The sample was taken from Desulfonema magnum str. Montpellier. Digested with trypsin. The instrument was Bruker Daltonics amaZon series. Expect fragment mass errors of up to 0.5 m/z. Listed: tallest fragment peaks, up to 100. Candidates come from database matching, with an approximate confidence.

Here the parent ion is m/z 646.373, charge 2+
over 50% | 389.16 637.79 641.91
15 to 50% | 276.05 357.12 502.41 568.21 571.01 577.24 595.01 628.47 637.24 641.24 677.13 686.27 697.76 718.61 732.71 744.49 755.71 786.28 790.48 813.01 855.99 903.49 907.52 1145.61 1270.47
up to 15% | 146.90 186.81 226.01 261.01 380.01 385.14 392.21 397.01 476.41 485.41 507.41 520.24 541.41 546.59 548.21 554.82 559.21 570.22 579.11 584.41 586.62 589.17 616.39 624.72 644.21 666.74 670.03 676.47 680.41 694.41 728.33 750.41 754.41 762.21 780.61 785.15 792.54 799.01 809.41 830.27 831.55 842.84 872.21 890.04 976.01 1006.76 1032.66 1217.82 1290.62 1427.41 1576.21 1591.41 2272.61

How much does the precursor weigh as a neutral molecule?
From (m/z − 1.00728) × 2 we get 1290.731 Da.

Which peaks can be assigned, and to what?
- y1, 146.90
- y2, 276.05
- y3, 389.16
- y4, 502.41
- y6, 744.49
- y7, 907.52
- y8, 1006.76
- b4, 385.14
- b5, 548.21
- b6, 677.13
- b7, 790.48
- b8, 903.49
- b10, 1145.61
- y4-NH3, 485.41
- y10-NH3, 1217.82
- a4, 357.12
- a5, 520.24
- p-H2O++, 637.79

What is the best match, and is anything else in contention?
GLDVYELILEK (very high)

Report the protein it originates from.
Glutamine--fructose-6-phosphate aminotransferase [isomerizing] (glmS, A0A975GQT8), residues 882 to 892.

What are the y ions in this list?
y1, y2, y3, y4, y6, y7 and y8.